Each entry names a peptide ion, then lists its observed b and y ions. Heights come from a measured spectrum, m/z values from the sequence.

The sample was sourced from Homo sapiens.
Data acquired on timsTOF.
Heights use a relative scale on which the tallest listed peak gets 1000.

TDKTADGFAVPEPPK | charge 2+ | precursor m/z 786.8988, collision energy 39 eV
341.218 1000 y3
517.262 434 b5
567.314 798 y5
632.289 496 b6
666.382 535 y6
941.509 628 y9
1006.484 380 b10
1329.632 395 b13

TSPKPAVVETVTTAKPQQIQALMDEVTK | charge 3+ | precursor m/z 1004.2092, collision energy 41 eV
414.235 1000 b4
476.271 188 y4
591.298 455 y5
681.393 58 b7
722.339 370 y6
755.927 338 b15(2+)
835.423 662 y7
909.504 130 b9
1034.519 58 y9
1109.620 58 b11
1299.196 461 y24(2+)
1382.234 442 b26(2+)
1382.753 123 b14

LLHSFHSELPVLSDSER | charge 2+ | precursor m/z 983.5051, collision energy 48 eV
391.194 1000 y3
451.266 390 b4
598.335 618 b5
1015.542 342 y9
1231.616 276 y11
1260.674 789 b11
1368.675 463 y12

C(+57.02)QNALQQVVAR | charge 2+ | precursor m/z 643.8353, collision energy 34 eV
289.096 336 b2
345.224 644 y3
403.139 524 b3
444.293 497 y4
474.177 420 b4
572.352 839 y5
587.261 629 b5
700.410 1000 y6
813.494 531 y7
843.378 133 b7
884.531 629 y8
942.446 287 b8
998.574 832 y9

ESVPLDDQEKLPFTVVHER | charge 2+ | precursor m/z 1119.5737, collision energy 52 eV
740.405 681 y6
984.526 778 y8
1013.442 1000 b9
1097.610 125 y9
1225.705 444 y10
1254.621 264 b11
1354.748 597 y11

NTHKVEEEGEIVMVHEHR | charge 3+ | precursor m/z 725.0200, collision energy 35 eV
441.220 544 y3
454.232 970 y7(2+)
481.252 772 b4
577.260 743 b10(2+)
578.279 604 y4
677.348 1000 y5
808.388 99 y6
846.904 664 y14(2+)
907.457 228 y7
910.952 733 y15(2+)

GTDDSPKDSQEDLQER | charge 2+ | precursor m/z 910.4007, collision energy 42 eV
476.162 1000 b5
545.304 906 y4
573.215 977 b6
660.331 318 y5
1004.464 318 y8
1119.491 529 y9
1388.581 106 b13

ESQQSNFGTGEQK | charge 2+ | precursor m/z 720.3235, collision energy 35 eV
345.140 809 b3
461.235 494 y4
562.283 135 y5
619.305 888 y6
674.274 101 b6
766.373 876 y7
821.342 764 b7
878.364 1000 b8
967.448 618 y9
1223.565 112 y11
1310.597 292 y12

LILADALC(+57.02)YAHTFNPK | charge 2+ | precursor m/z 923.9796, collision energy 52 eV
227.175 374 b2
244.166 269 y2
340.259 340 b3
358.208 355 y3
411.297 218 b4
505.277 182 y4
526.324 282 b5
597.361 665 b6
606.325 485 y5
710.445 321 b7
743.383 1000 y6
814.421 316 y7
870.475 120 b8
977.484 367 y8
1033.539 88 b9
1104.576 96 b10
1137.515 412 y9
1241.635 47 b11
1250.599 165 y10
1321.636 162 y11
1342.682 100 b12
1436.663 145 y12
1489.751 51 b13
1507.700 70 y13
1603.794 81 b14
1620.784 120 y14

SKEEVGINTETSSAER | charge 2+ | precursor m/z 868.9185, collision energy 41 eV
304.162 704 y2
462.231 366 y4
549.263 718 y5
743.393 1000 b7
779.353 634 y7
857.436 789 b8
880.401 747 y8
994.444 563 y9
1164.549 817 y11

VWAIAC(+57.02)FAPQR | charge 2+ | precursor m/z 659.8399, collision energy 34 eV
286.155 500 b2
357.192 453 b3
400.230 459 y3
471.267 140 y4
618.336 1000 y5
778.366 419 y6
849.404 419 y7
962.488 407 y8
1033.525 250 y9
1219.604 221 y10

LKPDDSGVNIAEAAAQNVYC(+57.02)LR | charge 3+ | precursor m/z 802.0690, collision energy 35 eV
242.186 120 b2
288.203 335 y2
454.266 529 b4
476.737 508 y7(2+)
547.774 628 y9(2+)
555.793 592 b11(2+)
569.293 424 b5
611.297 508 y4
620.314 335 b12(2+)
655.833 875 b13(2+)
656.325 497 b6
683.333 529 y12(2+)
710.365 283 y5
713.346 293 b7
726.870 183 b15(2+)
739.875 482 y13(2+)
790.899 387 b16(2+)
812.415 387 b8
824.408 581 y6
897.455 1000 b18(2+)
926.458 293 b9
952.467 450 y7
1023.504 58 y8
1039.542 440 b10
1082.010 356 y20(2+)
1094.541 319 y9
1110.579 209 b11
1165.578 257 y10
1239.622 236 b12
1294.621 241 y11
1381.696 220 b14

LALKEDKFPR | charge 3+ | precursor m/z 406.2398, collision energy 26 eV
272.172 319 y2
419.240 964 y3
460.253 506 y7(2+)
516.795 498 y8(2+)
547.335 709 y4
552.314 470 y9(2+)
662.362 211 y5
670.377 187 b6
791.405 1000 y6
919.500 438 y7